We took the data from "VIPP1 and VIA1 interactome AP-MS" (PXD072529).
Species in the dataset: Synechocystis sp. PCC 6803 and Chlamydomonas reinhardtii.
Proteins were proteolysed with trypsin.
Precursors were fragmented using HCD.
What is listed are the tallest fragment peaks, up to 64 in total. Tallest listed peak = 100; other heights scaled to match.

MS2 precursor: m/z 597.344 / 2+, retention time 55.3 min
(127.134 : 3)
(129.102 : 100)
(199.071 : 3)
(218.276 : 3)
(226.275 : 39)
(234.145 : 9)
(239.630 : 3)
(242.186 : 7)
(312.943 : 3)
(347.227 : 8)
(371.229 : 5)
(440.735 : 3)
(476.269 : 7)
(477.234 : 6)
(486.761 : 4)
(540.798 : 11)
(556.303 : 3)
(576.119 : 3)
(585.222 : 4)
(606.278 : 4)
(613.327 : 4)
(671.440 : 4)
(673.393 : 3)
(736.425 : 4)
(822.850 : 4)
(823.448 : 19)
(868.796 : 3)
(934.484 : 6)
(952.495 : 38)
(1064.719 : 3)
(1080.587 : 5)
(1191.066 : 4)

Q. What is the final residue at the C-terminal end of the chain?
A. Lysine, K.

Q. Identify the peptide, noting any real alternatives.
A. LKESFIELSK
Probability correct: 0.99

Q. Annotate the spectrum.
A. {"234.145": "y(2) +SK", "347.227": "y(3) +L", "476.269": "y(4) +E", "736.425": "y(6) +FI", "823.448": "y(7) +S", "952.495": "y(8) +E", "1080.587": "y(9) +K", "540.798": "y(9)^2+", "242.186": "b(2) +LK", "371.229": "b(3) +E", "129.102": "y(1)-18", "934.484": "y(8)-18", "477.234": "internal-ESFI"}

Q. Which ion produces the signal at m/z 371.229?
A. You are looking at b(3) at m/z 371.229, which corresponds to the first 3 residues (LKE), charge 1+.

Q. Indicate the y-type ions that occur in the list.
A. y2, y3, y4, y6, y7, y8 and y9.